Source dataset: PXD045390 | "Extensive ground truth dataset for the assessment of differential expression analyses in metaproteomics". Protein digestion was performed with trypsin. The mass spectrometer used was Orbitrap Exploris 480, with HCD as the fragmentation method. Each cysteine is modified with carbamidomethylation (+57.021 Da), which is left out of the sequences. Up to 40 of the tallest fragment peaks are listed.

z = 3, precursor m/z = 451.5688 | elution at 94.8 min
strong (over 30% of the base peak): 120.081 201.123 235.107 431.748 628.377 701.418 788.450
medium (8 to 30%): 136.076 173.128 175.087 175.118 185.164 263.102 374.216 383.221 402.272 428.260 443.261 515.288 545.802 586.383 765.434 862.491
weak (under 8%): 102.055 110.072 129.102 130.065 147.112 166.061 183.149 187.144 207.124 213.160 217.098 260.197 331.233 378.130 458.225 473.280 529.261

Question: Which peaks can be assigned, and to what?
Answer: 175.118 y1 +R, 428.260 y4 +PVG, 515.288 y5 +S, 628.377 y6 +L, 765.434 y7 +H, 383.221 y7^2, 862.491 y8 +P, 431.748 y8^2, 545.802 y10^2 +DI, 263.102 b2 +DF, 378.130 b3 +D, 374.216 y7-18^2, 235.107 a2, 173.128 int(LS-28), 201.123 int(LS), 110.072 imm(H), 120.081 imm(F)

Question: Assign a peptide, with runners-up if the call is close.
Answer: DFDIPHLSPVGR (firm, 99%)

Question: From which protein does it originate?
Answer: Pseudouridine synthase (rluB, Q1MCH2, Rhizobium johnstonii), residues 114 to 125 (shared; other genes: 17).

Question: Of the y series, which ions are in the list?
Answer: y1, y4, y5, y6, y7, y8 and y10.

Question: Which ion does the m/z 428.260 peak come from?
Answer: m/z 428.260 is y4: the last 4 residues (PVGR), charge 1+.